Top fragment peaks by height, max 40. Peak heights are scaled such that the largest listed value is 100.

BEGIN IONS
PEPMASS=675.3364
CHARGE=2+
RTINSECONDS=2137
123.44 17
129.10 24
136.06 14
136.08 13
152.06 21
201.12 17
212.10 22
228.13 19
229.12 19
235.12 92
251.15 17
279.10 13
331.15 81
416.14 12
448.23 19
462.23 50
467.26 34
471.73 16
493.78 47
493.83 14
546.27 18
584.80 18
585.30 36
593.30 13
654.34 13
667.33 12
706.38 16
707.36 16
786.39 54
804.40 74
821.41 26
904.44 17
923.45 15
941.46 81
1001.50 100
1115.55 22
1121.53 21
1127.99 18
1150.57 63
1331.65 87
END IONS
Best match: HPNPGSITHLNY
Estimated probability: 99%
Alternative assignments: n/a
Monoisotopic mass: 1348.6524 Da | Precursor mass error: +4.3 ppm | Intensity explained: 62% | Bond coverage: 6 of 11 | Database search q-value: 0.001 | Protein: Mediator of RNA polymerase II transcription subunit 12 (MED12, Q93074) | Residues the ladder does not order: H1-P2, G5-T8, L10-N11
Labelled peaks:
mz,ion
136.08,imm. Y
201.12,int. SI
212.10,int. PN
228.13,int. LN
235.12,b2
251.15,int. HL
279.10,y2-17
331.15,b3-18
462.23,b9-18^2
546.27,y4
584.80,b11^2
593.30,int. PGSITH
786.39,b8-18
804.40,b8
904.44,y8
923.45,b9-18
941.46,b9
1001.50,y9
1115.55,y10
1150.57,b11-18

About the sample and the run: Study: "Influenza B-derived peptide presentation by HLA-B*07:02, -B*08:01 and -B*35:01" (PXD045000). The sample was obtained from Homo sapiens. The sample: strain: C1R.B*35:01; material: B-lymphoblastoid cells; genotype: transfected with HLA-B*35:01; treatment: uninfected; extract: HLA class I peptides immunopurified with W6/32 antibody; fraction: pool 6. The peptides went into the measurement without being digested by a protease. Instrument used: Q Exactive.